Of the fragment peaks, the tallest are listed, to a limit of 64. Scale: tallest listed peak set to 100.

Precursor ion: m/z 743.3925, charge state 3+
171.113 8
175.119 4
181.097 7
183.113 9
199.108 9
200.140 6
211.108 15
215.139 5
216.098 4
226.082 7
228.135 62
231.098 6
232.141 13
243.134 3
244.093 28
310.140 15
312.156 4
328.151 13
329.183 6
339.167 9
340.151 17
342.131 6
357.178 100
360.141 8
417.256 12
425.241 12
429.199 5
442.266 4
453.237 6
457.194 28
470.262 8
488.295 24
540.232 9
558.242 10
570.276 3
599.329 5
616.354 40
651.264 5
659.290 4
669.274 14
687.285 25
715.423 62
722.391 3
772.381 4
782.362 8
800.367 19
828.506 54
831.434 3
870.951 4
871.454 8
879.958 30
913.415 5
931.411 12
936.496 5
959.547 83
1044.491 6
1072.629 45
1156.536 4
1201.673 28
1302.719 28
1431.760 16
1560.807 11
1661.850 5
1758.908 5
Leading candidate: INELPTEETEIMIVQAK[Carbamidomethyl]GR
Estimated confidence: 90%
Modifications: carbamidomethylation on K17; Molecular formula: C95H162N26O33S; Theoretical neutral mass: 2227.1518 Da; Share of listed intensity explained: 88%; Bond coverage: 17 of 18; Source protein: Bromodomain-containing protein 4 (BRD4, O60885); Species: Homo sapiens; Observed mass: 2227.156 Da
Annotation:
357.178 b3
959.547 y8
228.135 b2
715.423 y6
828.506 y7
1072.629 y9
616.354 y5
879.958 y15++
1201.673 y10
457.194 int. PTEE
1302.719 y11
244.093 int. NE
687.285 int. PTEETE
488.295 y4
340.151 b3-NH3
1431.760 y12
211.108 b2-NH3
310.140 int. PTE-H2O
328.151 int. PTE
232.141 y2
417.256 y3
1560.807 y13
558.242 int. PTEET
339.167 b3-H2O
199.108 int. PT
171.113 int. PT-CO
871.454 y15-H2O++ 13C
360.141 int. TEE
470.262 b4
226.082 int. NE-H2O
181.097 int. PT-H2O
231.098 int. TE
453.237 b4-NH3
329.183 a3
200.140 a2
342.131 int. TEE-H2O
1661.850 y14
599.329 y5-NH3
1758.908 y15
936.496 y16++
215.139 int. EL-CO
870.951 y15-H2O++
1156.536 b10
216.098 int. NE-CO
442.266 a4
175.119 y1
243.134 int. EL
831.434 y14++

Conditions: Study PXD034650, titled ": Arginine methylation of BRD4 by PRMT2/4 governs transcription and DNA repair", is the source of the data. The material is from Homo sapiens. Sample details: strain: HEK293T; material: Myc-BRD4 immunoprecipitate gel band; genotype: overexpression of Myc-BRD4. Proteins were cut into peptides with trypsin. Acquired on Orbitrap Fusion Lumos with HCD.